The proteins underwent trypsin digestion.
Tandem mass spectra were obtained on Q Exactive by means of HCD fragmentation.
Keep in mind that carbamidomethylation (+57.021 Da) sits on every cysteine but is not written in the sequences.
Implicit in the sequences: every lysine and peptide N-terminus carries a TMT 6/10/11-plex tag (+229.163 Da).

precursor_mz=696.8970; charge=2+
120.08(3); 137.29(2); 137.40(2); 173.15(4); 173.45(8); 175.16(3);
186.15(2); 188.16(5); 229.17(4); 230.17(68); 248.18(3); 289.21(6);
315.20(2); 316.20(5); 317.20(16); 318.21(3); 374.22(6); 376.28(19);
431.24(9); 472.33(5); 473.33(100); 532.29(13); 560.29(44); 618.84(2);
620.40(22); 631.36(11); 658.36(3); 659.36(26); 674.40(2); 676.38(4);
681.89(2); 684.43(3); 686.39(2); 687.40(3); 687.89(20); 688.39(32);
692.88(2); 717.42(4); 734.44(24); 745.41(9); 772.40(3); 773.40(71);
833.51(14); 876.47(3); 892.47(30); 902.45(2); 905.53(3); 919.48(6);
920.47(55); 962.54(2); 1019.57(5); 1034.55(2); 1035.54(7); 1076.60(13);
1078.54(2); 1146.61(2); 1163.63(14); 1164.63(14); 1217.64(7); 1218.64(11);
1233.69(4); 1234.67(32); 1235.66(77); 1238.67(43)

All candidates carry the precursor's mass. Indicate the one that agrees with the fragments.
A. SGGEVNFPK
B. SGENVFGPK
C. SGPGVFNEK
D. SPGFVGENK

Answer: A, SGGEVNFPK. Matched b and y ions by option: 15 for A, 7 for B, 5 for C and 5 for D.

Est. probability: 99%
Labelled peaks:
120.08 → imm. F
230.17 → cleaved tag
289.21 → a1
317.20 → b1
374.22 → b2
376.28 → y1
431.24 → b3
473.33 → y2
532.29 → a4
560.29 → b4
620.40 → y3
631.36 → a5
659.36 → b5
687.89 → precursor-H2O²⁺
688.39 → precursor-NH3²⁺
717.42 → y4-NH3
734.44 → y4
745.41 → a6
773.40 → b6
833.51 → y5
892.47 → a7
902.45 → b7-H2O
920.47 → b7
962.54 → y6
1019.57 → y7
1076.60 → y8